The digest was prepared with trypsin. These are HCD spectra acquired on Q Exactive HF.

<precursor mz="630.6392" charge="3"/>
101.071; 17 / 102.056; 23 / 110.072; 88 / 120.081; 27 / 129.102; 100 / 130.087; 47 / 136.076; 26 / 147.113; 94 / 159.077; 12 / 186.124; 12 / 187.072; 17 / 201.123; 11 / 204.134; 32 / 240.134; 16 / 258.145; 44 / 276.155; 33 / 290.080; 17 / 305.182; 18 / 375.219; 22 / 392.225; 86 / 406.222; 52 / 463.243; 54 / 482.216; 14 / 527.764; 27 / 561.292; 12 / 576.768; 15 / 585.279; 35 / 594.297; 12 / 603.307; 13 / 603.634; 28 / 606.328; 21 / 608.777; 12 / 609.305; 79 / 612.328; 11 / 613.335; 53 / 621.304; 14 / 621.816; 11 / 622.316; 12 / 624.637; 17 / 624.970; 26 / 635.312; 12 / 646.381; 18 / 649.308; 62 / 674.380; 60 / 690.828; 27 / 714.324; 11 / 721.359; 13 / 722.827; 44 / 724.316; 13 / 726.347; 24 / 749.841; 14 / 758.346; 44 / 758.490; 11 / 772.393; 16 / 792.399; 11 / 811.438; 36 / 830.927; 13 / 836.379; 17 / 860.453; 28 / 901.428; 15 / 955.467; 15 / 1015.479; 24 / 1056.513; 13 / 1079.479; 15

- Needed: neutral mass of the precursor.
  M = (m/z − 1.00728) × 3 = 1888.896 Da.

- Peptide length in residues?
  A total of 15 residues.

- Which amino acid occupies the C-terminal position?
  K = lysine.

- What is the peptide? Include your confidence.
  - AFRWLHNEDQM(+15.99)AVEK | 99%

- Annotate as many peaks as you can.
  129.102: y1-H2O, 147.113: y1, 110.072: H immonium, 609.305: prec-CH4SO³⁺, 649.308: b10²⁺, 674.380: b5, 463.243: b7²⁺, 406.222: b6²⁺, 130.087: y1-NH3, 258.145: y2-H2O, 722.827: b11²⁺, 758.346: b12²⁺, 811.438: b6, 585.279: b9²⁺, 276.155: y2, 120.081: F immonium, 527.764: b8²⁺, 624.970: prec-NH3³⁺, 102.056: E immonium, 375.219: b3, 646.381: a5, 836.379: y7, 624.637: prec-H2O³⁺, 101.071: Q immonium, 901.428: y14-NH3²⁺, 1079.479: y9, 576.768: b9-NH3²⁺, 749.841: b12-NH3²⁺, 721.359: y6, 561.292: b4

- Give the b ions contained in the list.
  b3, b4, b5, b6, b7, b8, b9, b10, b11 and b12.

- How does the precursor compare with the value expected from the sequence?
  Since the calculated m/z is 630.6369, the error works out to +3.6 ppm.